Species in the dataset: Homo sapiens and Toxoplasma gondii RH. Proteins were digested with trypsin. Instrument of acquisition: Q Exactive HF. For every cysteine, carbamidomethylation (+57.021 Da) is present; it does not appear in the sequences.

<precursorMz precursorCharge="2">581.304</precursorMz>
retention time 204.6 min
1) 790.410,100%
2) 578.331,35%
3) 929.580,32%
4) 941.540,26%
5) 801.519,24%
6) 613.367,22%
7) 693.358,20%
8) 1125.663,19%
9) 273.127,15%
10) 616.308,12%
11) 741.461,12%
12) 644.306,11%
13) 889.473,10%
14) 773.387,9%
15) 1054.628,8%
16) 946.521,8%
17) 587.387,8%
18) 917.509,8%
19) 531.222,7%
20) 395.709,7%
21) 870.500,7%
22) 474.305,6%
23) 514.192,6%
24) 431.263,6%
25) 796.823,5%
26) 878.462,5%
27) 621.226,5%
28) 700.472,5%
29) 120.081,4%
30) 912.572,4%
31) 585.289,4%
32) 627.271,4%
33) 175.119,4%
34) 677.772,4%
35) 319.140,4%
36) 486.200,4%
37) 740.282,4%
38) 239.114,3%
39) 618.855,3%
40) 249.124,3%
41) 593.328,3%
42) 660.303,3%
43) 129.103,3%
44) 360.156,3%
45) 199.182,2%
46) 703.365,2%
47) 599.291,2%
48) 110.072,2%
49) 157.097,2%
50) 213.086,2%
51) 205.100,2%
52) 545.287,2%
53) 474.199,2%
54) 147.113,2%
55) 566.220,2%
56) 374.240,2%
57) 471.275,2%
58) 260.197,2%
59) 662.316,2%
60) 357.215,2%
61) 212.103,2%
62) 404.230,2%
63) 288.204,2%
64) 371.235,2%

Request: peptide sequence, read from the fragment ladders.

With a charge of 2+, the precursor at m/z 581.304 amounts to 1160.593 Da as a neutral molecule.

y-ion series, C-terminus onward, starting at 19.018 (water plus a proton):
y1 147.113: +128.095 = K
y2 260.197: +113.084 = L/I
y3 374.240: +114.043 = N
y4 431.263: +57.023 = G
y5 578.331: +147.068 = F
y6 693.358: +115.027 = D
y7 790.410: +97.052 = P
y8 889.473: +99.063 = V
The gap from the last y ion to the whole peptide (MH+) is 272.13, which corresponds to a gap (residues unknown)

From these steps alone: <gap 272.13>VPDFGNLK. Leu and Ile weigh the same, so both are written L.

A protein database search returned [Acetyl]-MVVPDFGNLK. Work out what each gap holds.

Gap 272.13 -> [Acetyl]-MV (272.119)
Whole peptide: calculated 1160.590 Da, measured 1160.593.

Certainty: confident, 99%
Ion assignments:
- 120.081: imm(F)
- 129.103: y1-H2O
- 147.113: y1
- 260.197: y2
- 273.127: b2
- 319.140: internal FGN
- 357.215: y3-NH3
- 360.156: internal PDF
- 374.240: y3
- 395.709: y7++
- 431.263: y4
- 531.222: internal PDFGN
- 578.331: y5
- 644.306: internal PDFGNL
- 693.358: y6
- 773.387: y7-NH3
- 790.410: y7
- 889.473: y8